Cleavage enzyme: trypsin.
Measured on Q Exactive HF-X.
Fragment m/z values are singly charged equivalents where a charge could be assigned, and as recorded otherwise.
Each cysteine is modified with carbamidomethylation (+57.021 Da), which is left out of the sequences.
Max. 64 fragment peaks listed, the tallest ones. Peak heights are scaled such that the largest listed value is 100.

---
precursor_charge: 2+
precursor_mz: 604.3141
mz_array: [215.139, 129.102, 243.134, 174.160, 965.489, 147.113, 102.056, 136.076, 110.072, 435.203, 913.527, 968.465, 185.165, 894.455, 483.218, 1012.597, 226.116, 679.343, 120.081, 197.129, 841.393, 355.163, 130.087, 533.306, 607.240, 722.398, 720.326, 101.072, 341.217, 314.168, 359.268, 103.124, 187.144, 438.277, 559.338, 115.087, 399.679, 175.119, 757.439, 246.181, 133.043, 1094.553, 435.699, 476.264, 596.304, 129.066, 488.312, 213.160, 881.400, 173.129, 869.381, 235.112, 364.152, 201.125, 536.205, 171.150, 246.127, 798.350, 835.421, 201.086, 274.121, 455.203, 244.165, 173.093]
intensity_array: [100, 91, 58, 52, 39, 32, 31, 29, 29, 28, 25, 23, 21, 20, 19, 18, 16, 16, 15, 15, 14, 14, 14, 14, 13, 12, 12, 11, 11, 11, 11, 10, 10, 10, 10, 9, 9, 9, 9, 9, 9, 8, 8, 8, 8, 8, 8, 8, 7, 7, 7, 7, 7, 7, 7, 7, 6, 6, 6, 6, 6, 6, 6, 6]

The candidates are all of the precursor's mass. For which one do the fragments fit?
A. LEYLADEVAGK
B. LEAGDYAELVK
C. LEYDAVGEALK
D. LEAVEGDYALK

Candidate B. The number of matched b and y ions is 4 for A, 12 for B, 4 for C and 6 for D.

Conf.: 99%
Annotation: a2 = 215.139, y1-H2O = 129.102, b2 = 243.134, y9 = 965.489, y1 = 147.113, imm. E = 102.056, imm. Y = 136.076, y8 = 894.455, y1-NH3 = 130.087, y6 = 722.398, b7 = 720.326, b3 = 314.168, y3 = 359.268, y5 = 559.338, y2 = 246.181, y10 = 1094.553, y4 = 488.312, internal YAE = 364.152